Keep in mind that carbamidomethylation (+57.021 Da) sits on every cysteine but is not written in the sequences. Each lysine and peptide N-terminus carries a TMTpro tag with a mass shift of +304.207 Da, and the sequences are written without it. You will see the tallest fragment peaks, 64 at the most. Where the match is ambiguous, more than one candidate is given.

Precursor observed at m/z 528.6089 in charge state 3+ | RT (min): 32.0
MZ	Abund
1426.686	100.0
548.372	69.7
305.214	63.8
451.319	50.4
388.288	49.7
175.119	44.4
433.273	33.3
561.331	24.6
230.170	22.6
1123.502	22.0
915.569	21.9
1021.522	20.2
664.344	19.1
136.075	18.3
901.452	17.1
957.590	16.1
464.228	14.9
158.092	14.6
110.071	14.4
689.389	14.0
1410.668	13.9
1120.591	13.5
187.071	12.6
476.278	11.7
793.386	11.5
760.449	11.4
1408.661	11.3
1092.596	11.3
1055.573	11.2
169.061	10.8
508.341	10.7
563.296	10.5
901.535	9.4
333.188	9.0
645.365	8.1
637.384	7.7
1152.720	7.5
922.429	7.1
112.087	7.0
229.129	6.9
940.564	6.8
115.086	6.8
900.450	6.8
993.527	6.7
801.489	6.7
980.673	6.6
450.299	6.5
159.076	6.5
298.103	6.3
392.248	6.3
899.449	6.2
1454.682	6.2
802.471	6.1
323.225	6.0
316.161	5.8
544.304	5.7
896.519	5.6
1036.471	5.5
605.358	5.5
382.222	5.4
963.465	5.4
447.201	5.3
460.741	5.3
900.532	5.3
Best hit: RSNEETVMSAR
Probability correct: 0.99
Alternatives: none
Elemental formula: C57[13C]7H111N19[15N]2O23S
Calculated monoisotopic mass: 1582.8058 Da
Error: -0.6 ppm
Share of listed intensity explained: 31%
Bond coverage: 9 of 10
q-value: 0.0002
Source protein: Nuclear speckle splicing regulatory protein 1 (Nsrp1, Q5NCR9)
Location: 510-520
Peak identities: y1 +R at 175.119, y3 +SA at 333.188, y4 +M at 464.228, y5 +V at 563.296, y6 +T at 664.344, y7 +E at 793.386, y8 +E at 922.429, y9 +N at 1036.471, y10 +S at 1123.502, b5 2+ at 460.741, b6 +T at 1021.522, b7 +V at 1120.591, y1-NH3 at 158.092, y2-NH3 at 229.129, y3-NH3 at 316.161, y4-NH3 at 447.201, b3-NH3 at 645.365, a6 at 993.527, a7 at 1092.596, Imm-R-NH3 at 112.087, whole tag at 305.214

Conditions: The sample under study is from Mus musculus. Recorded for this sample: material: chondrocytes; extract: total protein (unenriched); fraction: 03. Cleaved with trypsin. Measured on Orbitrap Fusion Lumos.